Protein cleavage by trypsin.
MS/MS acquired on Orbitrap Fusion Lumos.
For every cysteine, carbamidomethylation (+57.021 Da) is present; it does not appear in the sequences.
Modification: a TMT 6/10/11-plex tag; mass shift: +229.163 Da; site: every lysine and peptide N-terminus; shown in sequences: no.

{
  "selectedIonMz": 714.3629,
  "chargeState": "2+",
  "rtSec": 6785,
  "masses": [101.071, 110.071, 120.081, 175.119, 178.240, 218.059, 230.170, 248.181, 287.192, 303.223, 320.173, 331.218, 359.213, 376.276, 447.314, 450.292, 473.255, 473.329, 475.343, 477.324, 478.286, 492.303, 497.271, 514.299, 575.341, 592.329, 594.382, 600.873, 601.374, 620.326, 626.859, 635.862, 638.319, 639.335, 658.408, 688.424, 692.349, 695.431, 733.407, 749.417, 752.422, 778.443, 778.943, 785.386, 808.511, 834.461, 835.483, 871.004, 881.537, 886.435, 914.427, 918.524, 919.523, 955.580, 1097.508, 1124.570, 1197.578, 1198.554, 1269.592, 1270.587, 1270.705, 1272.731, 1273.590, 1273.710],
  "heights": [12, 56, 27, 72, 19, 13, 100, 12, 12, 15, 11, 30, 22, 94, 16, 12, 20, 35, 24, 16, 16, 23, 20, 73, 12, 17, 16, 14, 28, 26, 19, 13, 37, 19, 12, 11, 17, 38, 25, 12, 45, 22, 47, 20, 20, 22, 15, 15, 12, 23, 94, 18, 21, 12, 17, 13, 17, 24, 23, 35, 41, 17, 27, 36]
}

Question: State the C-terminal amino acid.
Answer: Arginine (R)

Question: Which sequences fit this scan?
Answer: TFCFEPLER (confident)

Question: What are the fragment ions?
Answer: 120.081 -> imm(F), 175.119 -> y1+, 230.170 -> tag ion, 303.223 -> a1+, 331.218 -> b1+, 450.292 -> a2+, 478.286 -> b2+, 497.271 -> y4-NH3+, 514.299 -> y4+, 638.319 -> b3+, 785.386 -> b4+, 886.435 -> a5+, 914.427 -> b5+, 1097.508 -> y8+, 1124.570 -> b7+
Apparently also in the isolation window: ENFITFAK, charge 2, m/z 714.42; its peaks: 376.276 -> y1+, 447.314 -> y2+, 473.255 -> b2+, 594.382 -> y3+, 620.326 -> b3+, 695.431 -> y4+, 733.407 -> b4+, 808.511 -> y5+, 834.461 -> b5+, 955.580 -> y6+